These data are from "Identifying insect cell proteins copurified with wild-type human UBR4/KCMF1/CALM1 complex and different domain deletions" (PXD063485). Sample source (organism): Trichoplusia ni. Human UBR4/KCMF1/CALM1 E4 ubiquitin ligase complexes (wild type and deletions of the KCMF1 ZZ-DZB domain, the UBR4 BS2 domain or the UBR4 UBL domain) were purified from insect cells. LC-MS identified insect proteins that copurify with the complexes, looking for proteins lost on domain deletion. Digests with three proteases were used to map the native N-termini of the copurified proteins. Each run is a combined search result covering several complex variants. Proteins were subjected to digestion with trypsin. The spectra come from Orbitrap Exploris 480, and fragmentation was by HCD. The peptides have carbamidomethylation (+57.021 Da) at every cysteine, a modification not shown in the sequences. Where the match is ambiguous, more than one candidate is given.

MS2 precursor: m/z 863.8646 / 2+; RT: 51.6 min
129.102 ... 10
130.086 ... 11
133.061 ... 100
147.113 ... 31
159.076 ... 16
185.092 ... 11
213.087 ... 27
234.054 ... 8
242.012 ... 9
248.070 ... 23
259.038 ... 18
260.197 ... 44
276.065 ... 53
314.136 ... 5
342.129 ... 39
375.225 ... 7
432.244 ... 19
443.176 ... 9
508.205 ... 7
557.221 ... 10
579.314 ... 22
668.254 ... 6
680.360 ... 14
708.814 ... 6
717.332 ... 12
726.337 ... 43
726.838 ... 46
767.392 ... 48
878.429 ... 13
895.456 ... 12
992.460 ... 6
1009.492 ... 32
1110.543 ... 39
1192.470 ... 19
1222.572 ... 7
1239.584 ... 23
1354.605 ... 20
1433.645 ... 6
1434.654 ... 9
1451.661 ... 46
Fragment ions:
* 147.11 = y1
* 260.20 = y2
* 375.23 = y3
* 432.24 = y4
* 579.31 = y5
* 680.36 = y6
* 767.39 = y7
* 895.46 = y8
* 1009.49 = y9
* 1110.54 = y10
* 1239.58 = y11
* 1354.61 = y12
* 1451.66 = y13
* 726.34 = y13^2
* 276.07 = b2
* 129.10 = y1-18
* 130.09 = y1-17
* 878.43 = y8-17
* 992.46 = y9-17
* 1433.65 = y13-18
* 717.33 = y13-18^2
* 248.07 = a2
* 185.09 = internal-PD-28
* 213.09 = internal-PD
* 342.13 = internal-PDE
* 443.18 = internal-PDET
* 557.22 = internal-PDETN
* 726.84 = y13^2 M+1
* 1434.65 = y13-18 M+1
First choice: DCPDETNQSTFGDIK (very strong, 99%)
Mods: only the fixed ones; Theoretical neutral mass: 1725.7152 Da; Explained intensity: 77%; Bonds covered: 13 of 14; Protein match: Kinesin-like protein KIF20B isoform X1 (LOC113499871, A0A7E5W7P1); Position in protein: 1032-1046; Protein's organism: Trichoplusia ni; Measured neutral mass: 1725.715 Da